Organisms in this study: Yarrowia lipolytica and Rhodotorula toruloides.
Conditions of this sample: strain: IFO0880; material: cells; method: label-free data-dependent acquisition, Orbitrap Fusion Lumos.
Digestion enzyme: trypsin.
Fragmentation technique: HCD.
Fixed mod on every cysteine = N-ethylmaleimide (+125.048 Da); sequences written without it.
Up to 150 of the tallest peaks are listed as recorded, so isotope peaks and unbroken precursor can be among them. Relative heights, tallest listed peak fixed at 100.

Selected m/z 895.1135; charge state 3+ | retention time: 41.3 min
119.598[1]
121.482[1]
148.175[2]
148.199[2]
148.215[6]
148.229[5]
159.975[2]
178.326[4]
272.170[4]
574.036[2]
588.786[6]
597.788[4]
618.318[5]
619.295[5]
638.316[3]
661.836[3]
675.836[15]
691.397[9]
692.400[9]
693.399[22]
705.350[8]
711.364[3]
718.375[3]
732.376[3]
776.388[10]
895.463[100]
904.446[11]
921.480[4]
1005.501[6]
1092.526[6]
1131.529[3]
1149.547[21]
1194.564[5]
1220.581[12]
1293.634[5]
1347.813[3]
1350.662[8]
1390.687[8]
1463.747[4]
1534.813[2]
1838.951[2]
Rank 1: IPVRQPDDEGSVGLAGSTQASGTSTPR
Probability: 99%
PTMs: none
Share of listed intensity explained: 44%
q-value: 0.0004
Protein's organism: Rhodotorula toruloides
Neutral mass: 2682.319 Da
What each peak is:
- y2+, 272.170
- y6+, 618.318
- y7+, 705.350
- y8+, 776.388
- y9+, 904.446
- y10+, 1005.501
- y11+, 1092.526
- y12+, 1149.547
- y13+, 1220.581
- y15+, 1390.687
- b8+, 921.480
- b11+, 1194.564
- b11++, 597.788
- b12+, 1293.634
- b13+, 1350.662
- b13++, 675.836
- b14+, 1463.747
- b14++, 732.376
- y12-H2O+, 1131.529
- b11-H2O++, 588.786
- b12-H2O++, 638.316